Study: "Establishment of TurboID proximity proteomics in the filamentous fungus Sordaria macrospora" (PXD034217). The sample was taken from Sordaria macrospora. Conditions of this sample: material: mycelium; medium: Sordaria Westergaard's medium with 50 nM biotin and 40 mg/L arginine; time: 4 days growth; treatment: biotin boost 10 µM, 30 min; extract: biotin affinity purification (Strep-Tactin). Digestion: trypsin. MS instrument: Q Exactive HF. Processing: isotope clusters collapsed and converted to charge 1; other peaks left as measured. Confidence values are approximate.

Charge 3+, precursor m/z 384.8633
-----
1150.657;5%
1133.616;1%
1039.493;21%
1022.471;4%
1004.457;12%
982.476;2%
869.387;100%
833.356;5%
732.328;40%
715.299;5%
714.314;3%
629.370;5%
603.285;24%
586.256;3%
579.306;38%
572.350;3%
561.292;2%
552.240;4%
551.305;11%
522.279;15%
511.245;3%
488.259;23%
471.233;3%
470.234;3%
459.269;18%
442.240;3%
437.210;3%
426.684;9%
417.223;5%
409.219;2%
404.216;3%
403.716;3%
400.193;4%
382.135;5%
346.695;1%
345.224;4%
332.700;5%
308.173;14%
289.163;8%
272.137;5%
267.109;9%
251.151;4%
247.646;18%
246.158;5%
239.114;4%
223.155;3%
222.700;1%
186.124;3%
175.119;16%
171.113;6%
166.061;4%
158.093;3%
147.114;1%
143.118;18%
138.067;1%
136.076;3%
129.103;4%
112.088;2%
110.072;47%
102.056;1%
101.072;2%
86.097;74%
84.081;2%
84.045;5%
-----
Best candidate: LGIHEDAQNR, high
PTMs: none | Mass error: -0.2 ppm | Backbone bonds with an ion: 9 of 9 | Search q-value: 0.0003 | Protein match: Histidine kinase/HSP90-like ATPase domain-containing protein (SMACR_04445, A0A8S8ZWW4) | Location: 426-435 | Protein's organism: Sordaria macrospora | Precursor neutral mass: 1151.568 Da | Residues whose order the peaks leave open: none
Fragment ions: 175.12 y1, 289.16 y2, 417.22 y3, 488.26 y4, 603.29 y5, 732.33 y6, 869.39 y7, 982.48 y8, 1039.49 y9, 171.11 b2, 158.09 y1-NH3, 272.14 y2-NH3, 400.19 y3-NH3, 471.23 y4-NH3, 586.26 y5-NH3, 714.31 y6-H2O, 715.30 y6-NH3, 426.68 y7-NH3(2+), 1022.47 y9-NH3, 511.25 y9-H2O(2+), 143.12 a2, 223.16 internal IH-CO, 239.11 internal HE-CO, 251.15 internal IH, 267.11 internal HE, 308.17 internal GIH, 382.14 internal HED, 84.05 imm E-H2O, 86.10 imm L/I, 101.07 imm Q, 102.06 imm E, 110.07 imm H, 112.09 imm R-NH3